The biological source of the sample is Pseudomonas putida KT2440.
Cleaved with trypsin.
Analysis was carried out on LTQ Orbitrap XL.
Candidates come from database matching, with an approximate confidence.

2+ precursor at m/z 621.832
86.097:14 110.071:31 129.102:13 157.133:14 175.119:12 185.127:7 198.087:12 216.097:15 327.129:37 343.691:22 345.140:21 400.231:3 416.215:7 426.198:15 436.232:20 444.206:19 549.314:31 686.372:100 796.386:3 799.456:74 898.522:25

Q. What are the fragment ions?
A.
- 175.119: y_1 +R
- 436.232: y_3 +NF
- 549.314: y_4 +I
- 686.372: y_5 +H
- 343.691: y_5^2
- 799.456: y_6 +I
- 400.231: y_6^2
- 898.522: y_7 +V
- 216.097: b_3 +GGT
- 345.140: b_4 +E
- 444.206: b_5 +V
- 198.087: b_3-18
- 327.129: b_4-18
- 426.198: b_5-18
- 416.215: a_5
- 86.097: Imm-L/I
- 110.071: Imm-H

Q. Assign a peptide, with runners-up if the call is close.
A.
1. GGTEVIHINFR 99%

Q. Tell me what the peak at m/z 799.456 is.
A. It is y_6 at m/z 799.456: the last 6 residues (IHINFR), charge 1+.